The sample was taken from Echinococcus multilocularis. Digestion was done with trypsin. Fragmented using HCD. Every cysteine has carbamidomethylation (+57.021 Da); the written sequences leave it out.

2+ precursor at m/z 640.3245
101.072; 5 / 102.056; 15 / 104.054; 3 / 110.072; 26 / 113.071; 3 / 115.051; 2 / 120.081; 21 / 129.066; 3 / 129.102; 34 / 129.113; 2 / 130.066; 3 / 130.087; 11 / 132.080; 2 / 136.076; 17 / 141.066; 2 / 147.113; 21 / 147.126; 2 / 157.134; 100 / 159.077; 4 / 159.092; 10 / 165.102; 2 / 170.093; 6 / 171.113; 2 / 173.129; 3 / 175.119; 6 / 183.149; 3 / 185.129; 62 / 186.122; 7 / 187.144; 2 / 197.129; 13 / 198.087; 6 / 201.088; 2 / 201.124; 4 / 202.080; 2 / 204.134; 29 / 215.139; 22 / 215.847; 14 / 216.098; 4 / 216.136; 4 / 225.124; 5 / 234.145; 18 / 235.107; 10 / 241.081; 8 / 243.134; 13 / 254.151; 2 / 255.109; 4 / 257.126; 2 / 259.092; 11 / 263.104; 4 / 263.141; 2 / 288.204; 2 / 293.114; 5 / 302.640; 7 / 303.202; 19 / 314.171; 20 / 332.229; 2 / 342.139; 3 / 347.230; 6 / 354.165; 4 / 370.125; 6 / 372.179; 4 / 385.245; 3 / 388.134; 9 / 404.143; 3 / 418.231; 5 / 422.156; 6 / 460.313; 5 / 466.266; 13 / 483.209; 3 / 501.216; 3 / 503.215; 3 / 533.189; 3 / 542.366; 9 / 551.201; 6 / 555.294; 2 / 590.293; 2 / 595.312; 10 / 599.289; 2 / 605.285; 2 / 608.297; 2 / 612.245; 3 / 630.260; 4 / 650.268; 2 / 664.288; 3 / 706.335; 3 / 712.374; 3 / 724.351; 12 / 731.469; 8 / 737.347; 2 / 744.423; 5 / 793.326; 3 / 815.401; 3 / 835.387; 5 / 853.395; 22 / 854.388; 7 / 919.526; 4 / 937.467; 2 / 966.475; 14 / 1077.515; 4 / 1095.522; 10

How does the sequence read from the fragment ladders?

Precursor record: m/z 640.3245 | charge 2+ | neutral mass 1278.634 Da.

y series | from C-terminus | start H2O + H+ (19.018):
y1 147.113: +128.095 = K
y2 204.134: +57.021 = G
y3 303.202: +99.068 = V
y4 466.266: +163.064 = Y
y5 595.312: +129.046 = E
y6 724.351: +129.039 = E
y7 853.395: +129.044 = E
y8 966.475: +113.080 = L/I
y9 1095.522: +129.047 = E
Remaining mass between the last y ion and MH+: 184.12 = a gap, perhaps A + L/I

b ions: N-terminus first, starting mass one proton (1.007):
b2 185.129: +184.122 = a gap, perhaps A + L/I
b3 314.171: +129.042 = E

That gives [184.122 Da]ELEEEYVGK; these steps do not settle the rest. L stands for leucine or isoleucine, which have the same mass.

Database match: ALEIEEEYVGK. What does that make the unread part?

AL weighs 184.121, for the gap of 184.122.
Peptide mass: 1278.634 Da (calculated).

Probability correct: 99%
Interpreted peaks: a2 at 157.134 | b2 at 185.129 | y1-H2O at 129.102 | y2 at 204.134 | int(LE-CO) at 215.139 | y7 at 853.395 | y1 at 147.113 | b3 at 314.171 | y3 at 303.202 | Y immonium at 136.076 | E immonium at 102.056 | y8 at 966.475 | int(LE) at 243.134 | y4 at 466.266 | y6 at 724.351 | int(EE) at 259.092 | y1-NH3 at 130.087 | y5 at 595.312 | y9 at 1095.522 | int(EEE) at 388.134 | int(EE-H2O) at 241.081 | y2-H2O at 186.122 | int(EEEY) at 551.201 | int(EEE-H2O) at 370.125 | int(EEY) at 422.156 | y7-H2O at 835.387 | int(LE-H2O) at 225.124 | int(EY) at 293.114 | int(EIE) at 372.179 | y9-H2O at 1077.515 | y6-NH3(2+) at 354.165 | int(EIEE) at 501.216 | int(EEY-H2O) at 404.143 | y6-H2O at 706.335 | int(YV) at 263.141